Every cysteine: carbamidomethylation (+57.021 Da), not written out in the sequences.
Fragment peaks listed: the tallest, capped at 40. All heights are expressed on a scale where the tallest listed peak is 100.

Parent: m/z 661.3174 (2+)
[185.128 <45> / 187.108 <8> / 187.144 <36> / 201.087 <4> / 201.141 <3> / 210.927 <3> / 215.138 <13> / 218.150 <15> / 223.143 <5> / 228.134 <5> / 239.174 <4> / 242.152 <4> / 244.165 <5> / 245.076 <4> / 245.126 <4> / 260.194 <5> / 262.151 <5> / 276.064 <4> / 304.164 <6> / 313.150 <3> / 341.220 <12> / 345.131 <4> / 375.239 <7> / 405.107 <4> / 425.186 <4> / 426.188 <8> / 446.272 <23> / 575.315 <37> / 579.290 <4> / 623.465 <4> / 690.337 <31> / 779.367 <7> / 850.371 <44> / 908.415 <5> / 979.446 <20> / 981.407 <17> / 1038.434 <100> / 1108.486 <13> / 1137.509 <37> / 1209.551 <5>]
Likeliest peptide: IAVGMCDEALRS (0.99)
Modified residues: only the fixed ones
Elemental formula: C53H92N16O19S2
Intensity explained: 68%
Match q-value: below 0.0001
Protein: Acyl-CoA dehydrogenase, mitochondrial,putative (LMXM_07_0460, E9AL57)
Location: 508-519
Species: Leishmania mexicana
Measured neutral mass: 1320.620 Da
Order taken from the database: I1-A2, R11-S12
Peak identities:
- b2, 185.128
- internal EA, 201.087
- internal AVG, 228.134
- internal DE, 245.076
- y2-NH3, 245.126
- y2, 262.151
- internal CD, 276.064
- b4, 341.220
- y3, 375.239
- internal CDE, 405.107
- y4, 446.272
- y5, 575.315
- y6, 690.337
- y7, 850.371
- y8, 981.407
- y9, 1038.434
- y10, 1137.509

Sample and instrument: Taxonomy: Leishmania mexicana MHOM/GT/2001/U1103. Sample details: strain: MHOM/GT/2001/U1103 Cas9 T7; material: flagellar skeletons (axonemes) of promastigotes; genotype: parental (Cas9 T7); extract: detergent- and salt-insoluble flagellar skeleton fraction. Enzyme: trypsin. Spectra were recorded on Q Exactive using HCD fragmentation.